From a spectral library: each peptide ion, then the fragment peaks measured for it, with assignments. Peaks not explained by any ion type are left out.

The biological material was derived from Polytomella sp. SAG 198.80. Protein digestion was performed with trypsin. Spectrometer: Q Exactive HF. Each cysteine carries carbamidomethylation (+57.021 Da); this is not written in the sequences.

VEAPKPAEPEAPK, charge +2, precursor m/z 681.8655
129.102 5 y1-H2O
201.123 2 a2
226.155 11 y2-H2O
229.118 7 b2
244.165 10 y2
297.191 2 y3-H2O
298.139 4 int. EAP
300.155 2 b3
315.202 4 y3
419.718 3 y8 2+
483.766 4 y9 2+
523.287 8 y5-H2O
524.230 1 int. PAEPE
532.292 4 y10 2+
541.298 18 y5
595.268 12 int. PAEPEA
632.329 3 y12 2+
652.324 3 y6-H2O
670.336 2 y6
741.371 2 y7
820.419 23 y8-H2O
822.436 6 b8
838.429 100 y8
966.526 9 y9
1063.575 33 y10
1119.556 12 b11
1134.618 9 y11
Probability correct: 0.99

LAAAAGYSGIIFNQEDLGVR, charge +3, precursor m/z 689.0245
120.080 7 immonium F
136.075 3 immonium Y
175.118 5 y1
185.127 3 b2
214.117 3 int. AAA
256.164 4 b3
331.207 5 y3
444.290 21 y4
455.255 2 b6
559.317 15 y5
618.314 5 b7
744.358 6 b9-H2O
762.372 13 b9
798.398 10 y7-H2O
816.414 33 y7
913.433 19 y8-NH3
930.457 58 y8
1060.495 28 y9-NH3
1077.527 100 y9
1190.603 49 y10
Probability correct: 0.99

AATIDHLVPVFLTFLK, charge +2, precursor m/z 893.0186
120.081 9 immonium F
129.102 4 y1-H2O
147.113 4 y1
169.133 3 int. VP-CO
197.128 4 int. VP
226.118 4 b3-H2O
244.129 7 b3
260.196 5 y2
330.166 4 int. TID
344.198 15 int. PVF
366.177 11 int. IDH
407.268 5 y3
457.282 7 int. PVFL
459.758 6 b9 2+
508.315 3 y4
558.328 10 int. PVFLT
581.308 15 a6
591.287 6 b6-H2O
609.298 32 b6
722.383 65 b7
768.470 14 y6
803.446 13 b8-H2O
821.449 100 b8
964.583 85 y8
1017.563 66 b10
1063.647 52 y9
1164.631 66 b11
Probability correct: 0.99